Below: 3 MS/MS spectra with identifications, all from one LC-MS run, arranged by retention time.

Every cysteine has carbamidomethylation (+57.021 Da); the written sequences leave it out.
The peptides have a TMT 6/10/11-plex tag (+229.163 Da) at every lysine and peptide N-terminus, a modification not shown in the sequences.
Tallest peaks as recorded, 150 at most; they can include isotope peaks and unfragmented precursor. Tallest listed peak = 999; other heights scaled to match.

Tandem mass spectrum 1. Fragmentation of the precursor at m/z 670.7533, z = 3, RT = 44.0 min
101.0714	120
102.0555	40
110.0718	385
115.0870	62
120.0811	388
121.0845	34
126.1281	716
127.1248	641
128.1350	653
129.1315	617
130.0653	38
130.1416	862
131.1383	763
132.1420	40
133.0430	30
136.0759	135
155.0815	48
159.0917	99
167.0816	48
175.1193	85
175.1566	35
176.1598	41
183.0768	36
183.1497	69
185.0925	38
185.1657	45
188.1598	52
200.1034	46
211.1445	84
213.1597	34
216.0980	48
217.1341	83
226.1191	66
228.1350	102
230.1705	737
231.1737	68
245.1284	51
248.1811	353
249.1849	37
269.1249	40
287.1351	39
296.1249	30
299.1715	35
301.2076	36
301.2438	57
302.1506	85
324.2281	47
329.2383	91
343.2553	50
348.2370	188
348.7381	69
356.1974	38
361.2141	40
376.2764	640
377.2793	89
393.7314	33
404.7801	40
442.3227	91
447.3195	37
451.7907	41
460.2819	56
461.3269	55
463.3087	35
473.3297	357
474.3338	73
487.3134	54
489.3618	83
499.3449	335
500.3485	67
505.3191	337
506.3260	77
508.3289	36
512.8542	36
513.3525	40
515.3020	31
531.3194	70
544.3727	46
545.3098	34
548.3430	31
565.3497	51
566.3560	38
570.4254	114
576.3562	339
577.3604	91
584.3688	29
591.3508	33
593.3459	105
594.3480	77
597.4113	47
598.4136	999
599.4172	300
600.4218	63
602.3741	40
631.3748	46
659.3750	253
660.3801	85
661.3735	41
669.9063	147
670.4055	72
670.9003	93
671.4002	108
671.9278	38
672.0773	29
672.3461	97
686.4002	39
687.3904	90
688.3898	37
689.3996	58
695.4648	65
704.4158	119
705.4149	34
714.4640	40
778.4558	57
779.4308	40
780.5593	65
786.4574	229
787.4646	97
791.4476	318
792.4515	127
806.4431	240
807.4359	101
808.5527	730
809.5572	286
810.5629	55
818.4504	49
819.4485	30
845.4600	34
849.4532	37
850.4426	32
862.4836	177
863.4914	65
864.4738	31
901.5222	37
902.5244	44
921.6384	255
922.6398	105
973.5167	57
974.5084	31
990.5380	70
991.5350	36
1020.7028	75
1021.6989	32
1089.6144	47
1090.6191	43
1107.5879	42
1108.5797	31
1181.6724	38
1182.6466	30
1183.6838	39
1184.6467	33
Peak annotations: y1 +K (376.2764); y2 +E (505.3191); y3 +A (576.3562); y4 +Q (704.4158); y5 +S (791.4476); y6 +A (862.4836); y7 +Q (990.5380); y8 +V (1089.6144); y8^2 (545.3098); b1 +V (329.2383); b2 +L (442.3227); b3 +G (499.3449); b4 +V (598.4136); b5 +P (695.4648); b6 +I (808.5527); b7 +I (921.6384); b8 +V (1020.7028); y2-H2O (487.3134); y4-H2O (686.4002); y4-NH3 (687.3904); y6-NH3 (845.4600); y7-NH3 (973.5167); a1 (301.2438); a6 (780.5593); PI-CO internal (183.1497); IV-CO internal (185.1657); QA internal (200.1034); PI internal (211.1445); IV internal (213.1597); SQ internal (216.0980); VQ internal (228.1350); QAS-H2O internal (269.1249); QAS internal (287.1351); VQA internal (299.1715); PII internal (324.2281); imm Q (101.0714); imm E (102.0555); tag ion (230.1705); reporter (126.1281); reporter (127.1248); reporter (128.1350); reporter (129.1315); reporter (130.1416); reporter (131.1383); reporter isotope (132.1420); tag ion isotope (231.1737); y1 isotope (377.2793); b3 isotope (500.3485); y2 isotope (506.3260); y3 isotope (577.3604); b4 isotope (599.4172); b4 2nd isotope (600.4218); y4-NH3 isotope (688.3898); y4 isotope (705.4149); y5 isotope (792.4515); b6 isotope (809.5572); b6 2nd isotope (810.5629); y6 isotope (863.4914); b7 isotope (922.6398); y7 isotope (991.5350); b8 isotope (1021.6989); y8 isotope (1090.6191)
Rank 1: VLGVPIIVQASQAEK
Certainty: high, 99%
Intensity explained: 65% | Backbone bonds with an ion: 14 of 14 | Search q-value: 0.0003 | Protein: RNA-binding protein 39 (RBM39, Q14498) | Taxon: Homo sapiens | Measured neutral mass: 2009.238 Da | Residues the ladder does not order: none

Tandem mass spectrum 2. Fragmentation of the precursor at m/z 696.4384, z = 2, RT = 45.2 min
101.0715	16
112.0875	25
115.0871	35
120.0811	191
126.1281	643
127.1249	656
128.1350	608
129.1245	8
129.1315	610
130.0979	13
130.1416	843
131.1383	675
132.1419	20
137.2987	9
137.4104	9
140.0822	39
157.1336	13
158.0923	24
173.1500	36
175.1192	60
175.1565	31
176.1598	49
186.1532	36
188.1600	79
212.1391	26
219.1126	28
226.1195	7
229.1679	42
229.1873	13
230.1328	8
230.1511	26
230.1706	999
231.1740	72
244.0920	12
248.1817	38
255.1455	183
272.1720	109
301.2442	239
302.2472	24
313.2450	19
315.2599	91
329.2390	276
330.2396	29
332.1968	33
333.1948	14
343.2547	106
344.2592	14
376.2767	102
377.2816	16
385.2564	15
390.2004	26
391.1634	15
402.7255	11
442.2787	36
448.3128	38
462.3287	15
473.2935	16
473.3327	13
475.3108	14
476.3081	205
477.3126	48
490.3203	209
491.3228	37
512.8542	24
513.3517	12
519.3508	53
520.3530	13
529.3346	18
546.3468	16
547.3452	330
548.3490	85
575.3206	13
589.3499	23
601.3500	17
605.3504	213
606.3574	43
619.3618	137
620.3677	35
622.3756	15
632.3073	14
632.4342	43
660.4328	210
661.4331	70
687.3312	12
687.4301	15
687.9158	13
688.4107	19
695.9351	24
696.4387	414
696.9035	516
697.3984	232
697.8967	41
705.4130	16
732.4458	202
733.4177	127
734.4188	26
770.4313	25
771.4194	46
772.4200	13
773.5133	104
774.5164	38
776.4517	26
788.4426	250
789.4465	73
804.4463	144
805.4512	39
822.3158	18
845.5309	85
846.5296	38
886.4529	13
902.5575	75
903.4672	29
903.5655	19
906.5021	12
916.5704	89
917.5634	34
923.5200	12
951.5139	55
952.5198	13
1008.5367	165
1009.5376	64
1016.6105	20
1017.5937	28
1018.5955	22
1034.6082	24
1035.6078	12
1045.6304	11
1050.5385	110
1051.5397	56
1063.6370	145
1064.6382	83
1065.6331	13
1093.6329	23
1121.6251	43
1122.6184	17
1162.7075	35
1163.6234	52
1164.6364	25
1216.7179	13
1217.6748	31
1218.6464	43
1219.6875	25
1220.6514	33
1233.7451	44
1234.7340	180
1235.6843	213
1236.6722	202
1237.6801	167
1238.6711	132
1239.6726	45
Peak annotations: y1 +K (376.2767); y2 +N (490.3203); y3 +E (619.3618); y4 +L (732.4458); y5 +I (845.5309); y6 +A (916.5704); y7 +F (1063.6370); b1 +V (329.2390); b2 +F (476.3081); b3 +A (547.3452); b4 +I (660.4328); b5 +L (773.5133); b6 +E (902.5575); y2-NH3 (473.2935); y3-H2O (601.3500); y7-H2O (1045.6304); b3-H2O (529.3346); a1 (301.2442); a2 (448.3128); a3 (519.3508); a4 (632.4342); prec-H2O^2 (687.4301); prec^2 (696.4387); FAI internal (332.1968); imm F (120.0811); tag ion (230.1706); reporter (126.1281); reporter (127.1249); reporter (128.1350); reporter (129.1245); reporter (129.1315); reporter (130.1416); reporter (131.1383); reporter isotope (132.1419); tag ion isotope (231.1740); a1 isotope (302.2472); b1 isotope (330.2396); y1 isotope (377.2816); b2 isotope (477.3126); y2 isotope (491.3228); a3 isotope (520.3530); b3 isotope (548.3490); y3 isotope (620.3677); b4 isotope (661.4331); b5 isotope (774.5164); y5 isotope (846.5296); b6 isotope (903.5655); y7 isotope (1064.6382); y7 2nd isotope (1065.6331)
Rank 1: VFAILENK
Certainty: high, 99%
Intensity explained: 62% | Backbone bonds with an ion: 7 of 7 | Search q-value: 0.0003 | Protein: Tenascin (TNC, P24821) | Taxon: Homo sapiens | Measured neutral mass: 1390.862 Da | Residues the ladder does not order: none
Probable second peptide in the scan: LFDQAFGLPR/2 at m/z 696.90, with y1 (175.1192); y2 (272.1720); y3 (385.2564); y4 (442.2787); y5 (589.3499); b3 (605.3504); y7 (788.4426); b5 (804.4463); y8 (903.4672); b6 (951.5139); b7 (1008.5367); y9 (1050.5385); b8 (1121.6251)

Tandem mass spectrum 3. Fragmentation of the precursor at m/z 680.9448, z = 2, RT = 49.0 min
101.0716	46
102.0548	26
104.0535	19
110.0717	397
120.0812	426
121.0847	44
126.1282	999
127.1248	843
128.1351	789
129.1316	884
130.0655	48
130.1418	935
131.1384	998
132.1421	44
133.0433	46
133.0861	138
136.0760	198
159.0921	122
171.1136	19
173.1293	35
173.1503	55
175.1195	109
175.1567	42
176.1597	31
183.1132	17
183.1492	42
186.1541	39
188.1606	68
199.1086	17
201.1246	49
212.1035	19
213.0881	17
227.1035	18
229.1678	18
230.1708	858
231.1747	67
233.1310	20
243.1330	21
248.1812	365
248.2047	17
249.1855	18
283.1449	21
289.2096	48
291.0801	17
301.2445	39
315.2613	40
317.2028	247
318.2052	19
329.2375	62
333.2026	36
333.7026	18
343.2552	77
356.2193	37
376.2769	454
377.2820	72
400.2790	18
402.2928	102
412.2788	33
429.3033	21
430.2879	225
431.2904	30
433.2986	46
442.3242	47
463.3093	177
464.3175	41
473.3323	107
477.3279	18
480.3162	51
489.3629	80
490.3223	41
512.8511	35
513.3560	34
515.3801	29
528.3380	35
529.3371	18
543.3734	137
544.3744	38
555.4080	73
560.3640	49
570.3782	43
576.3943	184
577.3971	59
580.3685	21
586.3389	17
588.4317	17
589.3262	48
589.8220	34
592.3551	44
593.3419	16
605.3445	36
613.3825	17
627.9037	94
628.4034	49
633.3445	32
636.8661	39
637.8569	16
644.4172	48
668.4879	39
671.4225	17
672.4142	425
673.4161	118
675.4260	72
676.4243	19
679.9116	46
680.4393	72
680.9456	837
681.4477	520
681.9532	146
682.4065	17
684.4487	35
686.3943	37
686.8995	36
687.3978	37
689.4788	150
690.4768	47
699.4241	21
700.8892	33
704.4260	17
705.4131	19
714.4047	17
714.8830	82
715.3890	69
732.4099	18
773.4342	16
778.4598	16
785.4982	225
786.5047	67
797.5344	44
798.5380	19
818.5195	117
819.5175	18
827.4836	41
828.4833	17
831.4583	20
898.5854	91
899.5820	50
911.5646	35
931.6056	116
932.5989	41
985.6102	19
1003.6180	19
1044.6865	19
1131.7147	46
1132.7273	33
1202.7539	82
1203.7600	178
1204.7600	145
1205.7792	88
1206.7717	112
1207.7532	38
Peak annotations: y1 +K (376.2769); y2 +S (463.3093); y3 +L (576.3943); y4 +I (689.4788); y5 +E (818.5195); y6 +L (931.6056); y7 +I (1044.6865); b1 +S (317.2028); b2 +I (430.2879); b3 +L (543.3734); b4 +E (672.4142); b5 +I (785.4982); b6 +L (898.5854); b7 +S (985.6102); b2-H2O (412.2788); a1 (289.2096); a2 (402.2928); a3 (515.3801); a4 (644.4172); prec^2 (680.9456); ILE internal (356.2193); imm E (102.0548); tag ion (230.1708); reporter (126.1282); reporter (127.1248); reporter (128.1351); reporter (129.1316); reporter (130.1418); reporter (131.1384); reporter isotope (132.1421); tag ion isotope (231.1747); b1 isotope (318.2052); y1 isotope (377.2820); b2 isotope (431.2904); b3 isotope (544.3744); y3 isotope (577.3971); b4 isotope (673.4161); prec^2 isotope (681.4477); prec^2 2nd isotope (681.9532); y4 isotope (690.4768); b5 isotope (786.5047); y5 isotope (819.5175); b6 isotope (899.5820)
Rank 1: SILEILSK
Certainty: high, 99%
Intensity explained: 66% | Backbone bonds with an ion: 7 of 7 | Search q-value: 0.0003 | Protein: Serine-protein kinase ATM (ATM, Q13315) | Taxon: Homo sapiens | Measured neutral mass: 1359.875 Da | Residues the ladder does not order: none

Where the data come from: The sample analysed here came from Homo sapiens. Recorded for this sample: run type: fraction series; material: synovial tissue; mixed groups: rheumatoid arthritis pools and osteoarthritis pools; extract: high pH reversed-phase peptide fraction. The protease here was trypsin. Instrument: Q Exactive; fragmentation: HCD.